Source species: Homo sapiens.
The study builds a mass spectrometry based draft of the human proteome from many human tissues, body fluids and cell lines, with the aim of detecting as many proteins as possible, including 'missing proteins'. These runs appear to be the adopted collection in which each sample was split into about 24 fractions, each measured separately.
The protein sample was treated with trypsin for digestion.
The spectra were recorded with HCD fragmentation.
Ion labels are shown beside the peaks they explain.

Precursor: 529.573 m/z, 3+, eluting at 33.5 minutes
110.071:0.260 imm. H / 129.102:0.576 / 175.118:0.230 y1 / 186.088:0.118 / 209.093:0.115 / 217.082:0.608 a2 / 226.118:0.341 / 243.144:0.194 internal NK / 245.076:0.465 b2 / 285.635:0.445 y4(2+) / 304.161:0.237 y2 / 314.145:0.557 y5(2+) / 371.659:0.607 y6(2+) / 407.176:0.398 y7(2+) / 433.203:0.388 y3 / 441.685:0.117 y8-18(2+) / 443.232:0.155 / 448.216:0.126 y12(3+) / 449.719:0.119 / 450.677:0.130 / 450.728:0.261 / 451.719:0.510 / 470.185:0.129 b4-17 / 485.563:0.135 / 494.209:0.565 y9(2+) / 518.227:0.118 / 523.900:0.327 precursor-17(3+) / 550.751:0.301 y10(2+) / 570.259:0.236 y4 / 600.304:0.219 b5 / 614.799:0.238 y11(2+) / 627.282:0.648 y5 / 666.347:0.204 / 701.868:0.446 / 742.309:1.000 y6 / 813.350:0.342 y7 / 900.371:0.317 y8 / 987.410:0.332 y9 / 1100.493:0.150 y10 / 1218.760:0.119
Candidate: DENKLSSAN[Deamidated]GHEER (99%)
PTMs: deamidation on N9 | Monoisotopic mass: 1585.6968 Da | Explained intensity: 74% | Protein: RNA-binding protein 39 (RBM39, Q14498)